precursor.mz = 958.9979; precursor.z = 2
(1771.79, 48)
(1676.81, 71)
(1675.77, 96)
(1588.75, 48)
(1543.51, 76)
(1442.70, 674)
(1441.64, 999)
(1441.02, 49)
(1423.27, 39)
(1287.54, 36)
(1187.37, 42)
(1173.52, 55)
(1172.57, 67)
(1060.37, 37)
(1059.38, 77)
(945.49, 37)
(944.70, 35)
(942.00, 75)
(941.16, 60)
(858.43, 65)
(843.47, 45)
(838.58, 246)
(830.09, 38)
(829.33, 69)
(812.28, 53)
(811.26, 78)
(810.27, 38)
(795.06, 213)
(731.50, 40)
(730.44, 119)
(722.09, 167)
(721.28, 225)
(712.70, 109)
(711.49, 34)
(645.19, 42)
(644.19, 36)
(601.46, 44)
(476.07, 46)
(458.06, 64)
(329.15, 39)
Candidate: LQSFPGDLDTLEQVQVK
Probability: 99%
PTMs: none | Chemical formula: C85H137N21O29 | Theoretical neutral mass: 1915.9891 Da | Share of listed intensity explained: 83% | Backbone bonds with an ion: 10 of 16 | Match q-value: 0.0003 | Taxon: Oryza sativa | Measured neutral mass: 1915.981 Da | Stretches of unproven order: L1-Q2, P5-G6, D9-T10, Q13-V14, Q15-K17
Annotated peaks: 329.15 = b3+, 458.06 = b4-H2O+, 476.07 = b4+, 601.46 = y5+, 644.19 = y11++, 712.70 = y13-H2O++ or y13-NH3++, 721.28 = y13++, 730.44 = y6+, 731.50 = y6+ isotope, 795.06 = y14++, 829.33 = y15-H2O++, 838.58 = y15++, 843.47 = y7+, 858.43 = b8+, 945.49 = a9+, 1059.38 = y9+, 1060.37 = y9+ isotope, 1172.57 = y10+, 1173.52 = y10+ isotope, 1187.37 = b11+, 1287.54 = y11+, 1441.64 = y13+, 1442.70 = y13+ isotope, 1543.51 = b14+, 1588.75 = y14+, 1675.77 = y15+, 1676.81 = y15+ isotope

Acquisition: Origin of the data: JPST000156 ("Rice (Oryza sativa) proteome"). The sample derives from Oryza sativa. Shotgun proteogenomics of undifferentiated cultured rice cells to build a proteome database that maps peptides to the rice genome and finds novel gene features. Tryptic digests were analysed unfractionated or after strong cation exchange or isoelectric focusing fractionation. Sample conditions: material: undifferentiated cultured cells; extract: tryptic digest; fraction: IEF fraction 1. Digestion: trypsin. Analysis was carried out on LTQ Orbitrap. MS2 resolution: low (0.5 m/z tolerance).